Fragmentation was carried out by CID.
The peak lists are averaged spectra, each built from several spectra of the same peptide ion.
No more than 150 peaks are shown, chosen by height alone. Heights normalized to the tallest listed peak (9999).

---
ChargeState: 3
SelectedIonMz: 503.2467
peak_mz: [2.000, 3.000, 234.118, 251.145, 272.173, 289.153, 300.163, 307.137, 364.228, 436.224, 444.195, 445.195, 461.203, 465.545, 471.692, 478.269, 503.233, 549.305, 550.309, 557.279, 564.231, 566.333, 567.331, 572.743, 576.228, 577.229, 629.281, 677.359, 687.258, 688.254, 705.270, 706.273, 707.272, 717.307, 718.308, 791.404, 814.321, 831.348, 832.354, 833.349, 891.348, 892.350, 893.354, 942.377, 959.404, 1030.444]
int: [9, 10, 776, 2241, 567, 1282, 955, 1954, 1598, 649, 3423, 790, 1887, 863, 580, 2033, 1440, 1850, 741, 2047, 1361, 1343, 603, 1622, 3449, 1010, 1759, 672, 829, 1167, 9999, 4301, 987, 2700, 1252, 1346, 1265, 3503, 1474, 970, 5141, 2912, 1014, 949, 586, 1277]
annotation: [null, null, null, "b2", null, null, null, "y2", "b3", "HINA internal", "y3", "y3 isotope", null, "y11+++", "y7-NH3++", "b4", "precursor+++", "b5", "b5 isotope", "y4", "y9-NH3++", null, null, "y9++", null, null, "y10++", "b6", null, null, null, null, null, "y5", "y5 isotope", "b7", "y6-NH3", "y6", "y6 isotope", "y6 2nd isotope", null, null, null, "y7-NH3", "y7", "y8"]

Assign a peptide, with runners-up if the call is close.
LHINAQNC[Carbamidomethyl]LHC[Carbamidomethyl]K
Probability: 0.99